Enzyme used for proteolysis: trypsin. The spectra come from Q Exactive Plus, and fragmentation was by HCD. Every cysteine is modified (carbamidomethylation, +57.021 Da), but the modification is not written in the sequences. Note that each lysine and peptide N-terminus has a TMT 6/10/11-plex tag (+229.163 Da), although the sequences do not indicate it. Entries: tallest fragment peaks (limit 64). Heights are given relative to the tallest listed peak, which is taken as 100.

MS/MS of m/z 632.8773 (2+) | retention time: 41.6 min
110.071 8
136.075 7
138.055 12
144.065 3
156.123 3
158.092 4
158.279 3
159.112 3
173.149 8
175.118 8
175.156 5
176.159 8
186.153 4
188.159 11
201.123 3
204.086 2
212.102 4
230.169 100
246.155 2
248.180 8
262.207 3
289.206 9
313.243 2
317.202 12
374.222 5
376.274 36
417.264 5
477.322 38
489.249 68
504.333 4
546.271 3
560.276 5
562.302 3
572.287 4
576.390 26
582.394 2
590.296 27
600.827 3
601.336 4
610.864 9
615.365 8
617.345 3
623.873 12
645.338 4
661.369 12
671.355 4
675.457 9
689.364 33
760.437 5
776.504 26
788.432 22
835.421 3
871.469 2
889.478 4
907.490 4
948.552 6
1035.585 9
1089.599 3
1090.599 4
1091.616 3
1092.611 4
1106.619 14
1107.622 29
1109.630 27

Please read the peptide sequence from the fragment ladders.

The uncharged mass of the precursor at m/z 632.8773 (2+) is 1263.740 Da.

y series, C-terminal residue first, counted from water plus a proton (19.018):
y1 376.274: +357.256 = K(+229.16)
y2 477.322: +101.048 = T
y3 576.390: +99.068 = V
y4 675.457: +99.067 = V
y5 776.504: +101.047 = T
y7 948.552: +172.048 = a gap consistent with D + G
MH+ exceeds the last y ion by 316.20, corresponding to S with the terminal +229.16

b-ion series, N-terminus onward, starting at 1.007 (a proton):
b1 317.202: +316.195 = S with the terminal +229.16
b2 374.222: +57.020 = G
b3 489.249: +115.027 = D
b4 590.296: +101.047 = T
b5 689.364: +99.068 = V
b6 788.432: +99.068 = V
b7 889.478: +101.046 = T
Taking water and the last b ion from MH+ leaves 357.26 = K(+229.16)

Sequence matched: SGDTVVTK (theoretical mass 1263.744 Da).

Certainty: firm
Fragment annotation: y1 376.274, y2 477.322, y3 576.390, y4 675.457, y5 776.504, y7 948.552, b1 317.202, b2 374.222, b3 489.249, b4 590.296, b5 689.364, b6 788.432, b7 889.478, b4-H2O 572.287, b5-H2O 671.355, b7-H2O 871.469, a1 289.206, a4 562.302, a5 661.369, a6 760.437, parent-H2O(2+) 623.873, internal-TV 201.123, tag ion 230.169